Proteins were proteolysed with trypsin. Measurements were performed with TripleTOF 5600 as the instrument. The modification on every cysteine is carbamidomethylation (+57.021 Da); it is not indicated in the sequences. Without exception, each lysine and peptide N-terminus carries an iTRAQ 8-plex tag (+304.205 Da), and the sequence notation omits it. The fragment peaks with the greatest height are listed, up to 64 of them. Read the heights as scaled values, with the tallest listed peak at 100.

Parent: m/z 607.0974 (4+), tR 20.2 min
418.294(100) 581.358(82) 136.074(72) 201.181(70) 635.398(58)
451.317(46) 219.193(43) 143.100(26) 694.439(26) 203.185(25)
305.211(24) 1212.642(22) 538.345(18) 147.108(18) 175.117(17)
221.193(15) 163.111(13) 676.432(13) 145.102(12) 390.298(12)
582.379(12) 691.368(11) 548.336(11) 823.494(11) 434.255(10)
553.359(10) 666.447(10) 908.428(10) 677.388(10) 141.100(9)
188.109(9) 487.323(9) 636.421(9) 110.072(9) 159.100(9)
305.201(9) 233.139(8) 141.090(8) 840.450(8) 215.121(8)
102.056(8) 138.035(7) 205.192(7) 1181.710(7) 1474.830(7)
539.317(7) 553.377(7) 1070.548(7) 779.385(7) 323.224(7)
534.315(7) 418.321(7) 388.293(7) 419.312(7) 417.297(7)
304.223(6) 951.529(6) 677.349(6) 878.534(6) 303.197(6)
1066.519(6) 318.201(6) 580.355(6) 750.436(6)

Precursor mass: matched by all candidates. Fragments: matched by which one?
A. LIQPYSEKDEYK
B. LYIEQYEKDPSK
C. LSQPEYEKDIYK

LYIEQYEKDPSK, option B.

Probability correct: 0.99
Labelled peaks:
b(1): 418.294
b(2): 581.358
Y immonium: 136.074
y(3): 635.398
y(1): 451.317
b(3): 694.439
intact tag: 305.211
y(2): 538.345
b(3)-18: 676.432
a(1): 390.298
a(2): 553.359
a(3): 666.447
E immonium: 102.056
y(7): 1474.830
b(5): 951.529
y(3)^2: 318.201
y(4): 750.436